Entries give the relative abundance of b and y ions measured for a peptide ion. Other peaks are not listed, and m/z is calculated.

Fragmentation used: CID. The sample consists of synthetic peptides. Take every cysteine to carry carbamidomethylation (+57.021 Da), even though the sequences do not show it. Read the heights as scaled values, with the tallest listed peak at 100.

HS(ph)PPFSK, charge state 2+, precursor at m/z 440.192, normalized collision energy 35
147.113 <10> (y1)
234.145 <11> (y2)
288.163 <2> (y5²⁺)
305.065 <71> (b2)
323.623 <4> (b5²⁺)
367.139 <14> (b6²⁺)
371.662 <6> (y6²⁺)
381.213 <5> (y3)
402.117 <10> (b3)
478.266 <3> (y4)
499.170 <3> (b4)
575.319 <100> (y5)
646.238 <17> (b5)
733.271 <10> (b6)
742.317 <14> (y6)

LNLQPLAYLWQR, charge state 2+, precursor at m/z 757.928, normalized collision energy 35
228.134 <5> (b2)
303.178 <2> (y2)
341.218 <8> (b3)
469.277 <14> (b4)
489.257 <9> (y3)
523.793 <5> (y8²⁺)
566.330 <1> (b5)
587.822 <3> (y9²⁺)
602.341 <9> (y4)
644.364 <4> (y10²⁺)
679.414 <3> (b6)
701.385 <1> (y11²⁺)
750.451 <1> (b7)
765.404 <15> (y5)
836.441 <7> (y6)
913.514 <4> (b8)
949.525 <3> (y7)
1026.598 <4> (b9)
1046.578 <100> (y8)
1174.637 <9> (y9)
1212.678 <2> (b10)
1287.721 <4> (y10)
1340.736 <2> (b11)

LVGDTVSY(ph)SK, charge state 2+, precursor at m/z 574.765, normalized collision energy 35
213.160 <15> (b2)
234.145 <2> (y2)
270.181 <2> (b3)
385.208 <7> (b4)
468.689 <3> (y8²⁺)
477.174 <6> (y3)
486.256 <5> (b5)
518.223 <9> (y9²⁺)
564.207 <19> (y4)
585.324 <3> (b6)
663.275 <11> (y5)
672.356 <2> (b7)
764.323 <13> (y6)
879.350 <5> (y7)
915.386 <2> (b8)
936.371 <100> (y8)
1002.418 <2> (b9)
1035.439 <2> (y9)

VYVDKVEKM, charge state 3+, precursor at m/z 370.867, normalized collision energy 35
253.636 <1> (y4²⁺)
263.139 <13> (b2)
317.683 <2> (y5²⁺)
352.703 <3> (b6²⁺)
362.207 <2> (b3)
424.731 <100> (y7²⁺)
506.264 <44> (y4)

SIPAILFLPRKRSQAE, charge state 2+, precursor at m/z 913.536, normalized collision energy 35
369.213 <4> (b4)
434.188 <2> (y4)
482.297 <2> (b5)
486.273 <2> (y8²⁺)
542.815 <14> (y9²⁺)
554.847 <1> (b10²⁺)
590.289 <8> (y5)
595.381 <2> (b6)
616.349 <4> (y10²⁺)
618.895 <2> (b11²⁺)
672.891 <8> (y11²⁺)
696.946 <13> (b12²⁺)
718.384 <16> (y6)
729.433 <5> (y12²⁺)
740.462 <7> (b13²⁺)
742.450 <2> (b7)
764.952 <5> (y13²⁺)
804.491 <44> (b14²⁺)
813.478 <100> (y14²⁺)
840.009 <45> (b15²⁺)
855.534 <9> (b8)
870.020 <12> (y15²⁺)
874.485 <5> (y7)
952.587 <1> (b9)
971.538 <15> (y8)
1084.622 <7> (y9)
1108.688 <6> (b10)
1231.691 <7> (y10)
1236.783 <9> (b11)
1344.775 <6> (y11)
1392.884 <18> (b12)
1479.916 <4> (b13)
1528.896 <2> (y13)
1625.949 <2> (y14)

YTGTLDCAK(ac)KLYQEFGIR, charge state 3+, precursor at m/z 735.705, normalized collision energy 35
265.118 <6> (b2)
288.203 <1> (y2)
311.171 <1> (y5²⁺)
345.224 <7> (y3)
375.201 <2> (y6²⁺)
423.187 <4> (b4)
456.732 <10> (y7²⁺)
492.293 <7> (y4)
513.274 <9> (y8²⁺)
526.740 <2> (b9²⁺)
536.271 <4> (b5)
577.322 <12> (y9²⁺)
590.787 <3> (b10²⁺)
621.336 <14> (y5)
647.329 <16> (b11²⁺)
651.298 <6> (b6)
662.375 <12> (y10²⁺)
697.893 <15> (y11²⁺)
728.861 <5> (b12²⁺)
749.394 <23> (y6)
777.909 <13> (y12²⁺)
792.890 <4> (b13²⁺)
811.329 <5> (b7)
835.422 <24> (y13²⁺)
857.411 <11> (b14²⁺)
882.366 <1> (b8)
891.964 <20> (y14²⁺)
912.457 <18> (y7)
930.945 <3> (b15²⁺)
942.488 <14> (y15²⁺)
959.456 <6> (b16²⁺)
970.999 <100> (y16²⁺)
1015.998 <9> (b17²⁺)
1021.522 <7> (y17²⁺)
1025.542 <5> (y8)
1052.472 <6> (b9)
1153.636 <2> (y9)
1323.742 <7> (y10)
1456.714 <1> (b12)

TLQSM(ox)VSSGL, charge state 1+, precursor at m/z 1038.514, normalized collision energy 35
363.187 <3> (y4)
430.230 <3> (b4)
462.256 <11> (y5)
577.265 <28> (b5)
609.291 <9> (y6)
676.333 <99> (b6)
696.323 <50> (y7)
763.365 <45> (b7)
824.382 <45> (y8)
850.398 <87> (b8)
907.419 <100> (b9)

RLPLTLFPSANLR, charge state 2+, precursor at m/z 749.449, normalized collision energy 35
270.192 <10> (b2)
288.203 <5> (y2)
402.246 <2> (y3)
459.264 <2> (y8²⁺)
473.283 <5> (y4)
480.329 <7> (b4)
513.311 <2> (b9²⁺)
560.315 <7> (y5)
581.377 <12> (b5)
605.851 <14> (b11²⁺)
614.856 <26> (y11²⁺)
657.368 <60> (y6)
662.393 <10> (b12²⁺)
671.398 <7> (y12²⁺)
694.461 <38> (b6)
804.436 <36> (y7)
841.529 <83> (b7)
917.520 <19> (y8)
938.582 <5> (b8)
1018.568 <21> (y9)
1025.614 <12> (b9)
1096.651 <14> (b10)
1131.652 <5> (y10)
1210.694 <26> (b11)
1228.705 <100> (y11)
1323.778 <33> (b12)
1341.789 <43> (y12)

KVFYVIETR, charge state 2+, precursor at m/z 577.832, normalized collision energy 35
175.119 <1> (y1)
228.171 <6> (b2)
259.650 <1> (y4²⁺)
276.167 <32> (y2)
375.239 <4> (b3)
405.209 <7> (y3)
518.293 <24> (y4)
538.302 <7> (b4)
617.362 <25> (y5)
637.371 <10> (b5)
750.455 <5> (b6)
780.425 <35> (y6)
879.497 <27> (b7)
927.493 <100> (y7)
980.545 <2> (b8)
1026.562 <50> (y8)

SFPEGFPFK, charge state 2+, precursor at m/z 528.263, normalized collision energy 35
235.108 <7> (b2)
411.213 <100> (y7²⁺)
518.225 <2> (b5)
821.419 <21> (y7)

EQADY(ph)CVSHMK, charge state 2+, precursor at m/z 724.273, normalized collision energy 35
258.108 <13> (b2)
278.153 <32> (y2)
301.160 <4> (y5²⁺)
329.146 <7> (b3)
381.175 <2> (y6²⁺)
415.212 <26> (y3)
444.173 <3> (b4)
502.244 <90> (y4)
560.204 <51> (y8²⁺)
585.700 <10> (b9²⁺)
595.722 <100> (y9²⁺)
601.313 <18> (y5)
651.220 <35> (b10²⁺)
659.751 <35> (y10²⁺)
687.202 <25> (b5)
761.343 <47> (y6)
847.233 <10> (b6)
946.301 <10> (b7)
1004.373 <79> (y7)
1033.333 <2> (b8)
1119.400 <45> (y8)
1170.392 <12> (b9)
1190.437 <66> (y9)
1301.433 <20> (b10)
1318.496 <3> (y10)